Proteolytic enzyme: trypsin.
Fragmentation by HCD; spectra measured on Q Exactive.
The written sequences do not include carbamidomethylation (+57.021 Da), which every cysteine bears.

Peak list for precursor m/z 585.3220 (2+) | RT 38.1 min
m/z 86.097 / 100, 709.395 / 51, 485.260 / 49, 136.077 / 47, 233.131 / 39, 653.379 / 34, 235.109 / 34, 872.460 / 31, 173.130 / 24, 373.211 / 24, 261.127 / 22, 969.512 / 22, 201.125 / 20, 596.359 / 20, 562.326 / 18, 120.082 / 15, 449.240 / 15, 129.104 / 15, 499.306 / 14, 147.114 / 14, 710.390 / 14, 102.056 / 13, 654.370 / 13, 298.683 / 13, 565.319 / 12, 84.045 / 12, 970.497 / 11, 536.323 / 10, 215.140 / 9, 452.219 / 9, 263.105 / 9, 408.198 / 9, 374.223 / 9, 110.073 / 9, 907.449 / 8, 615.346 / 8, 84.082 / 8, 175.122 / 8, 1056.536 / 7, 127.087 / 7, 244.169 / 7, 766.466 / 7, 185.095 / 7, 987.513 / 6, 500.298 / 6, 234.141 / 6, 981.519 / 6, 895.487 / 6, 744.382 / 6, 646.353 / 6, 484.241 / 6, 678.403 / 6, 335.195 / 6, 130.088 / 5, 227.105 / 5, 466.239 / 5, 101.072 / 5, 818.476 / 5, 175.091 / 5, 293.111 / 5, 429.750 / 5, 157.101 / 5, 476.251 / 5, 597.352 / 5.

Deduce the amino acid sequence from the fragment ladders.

Precursor m/z 585.3220 at 2+ works out to 1168.629 Da neutral mass.

y series read C-terminus first; origin at water plus a proton (19.018):
y1 147.114: +128.096 = K
y3 335.195: +188.081 = perhaps G + M, or S + T (order unknown)
y4 449.240: +114.045 = N
y5 562.326: +113.086 = L/I
y6 709.395: +147.069 = F
y7 872.460: +163.065 = Y
y8 969.512: +97.052 = P
y9 1056.536: +87.024 = S
Intact peptide (MH+) less the final y ion: 113.10 = L/I

What the steps support is LSPYFLN{188.081}K; they leave the rest open. Leu and Ile weigh the same, so both are written L.

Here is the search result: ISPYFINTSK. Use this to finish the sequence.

Gap 188.081 -> TS (188.080)
The peptide's calculated mass is 1168.613 Da.

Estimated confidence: 99%
Interpreted peaks: 86.097: Imm-L/I, 709.395: y6, 485.260: y8(2+), 136.077: Imm-Y, 233.131: PY-CO internal, 872.460: y7, 173.130: a2, 261.127: PY internal, 969.512: y8, 201.125: b2, 562.326: y5, 120.082: Imm-F, 449.240: y4, 129.104: y1-H2O, 147.114: y1, 408.198: PYF internal, 84.082: Imm-K-NH3, 1056.536: y9, 185.095: SP internal, 335.195: y3, 130.088: y1-NH3, 476.251: y8-H2O(2+)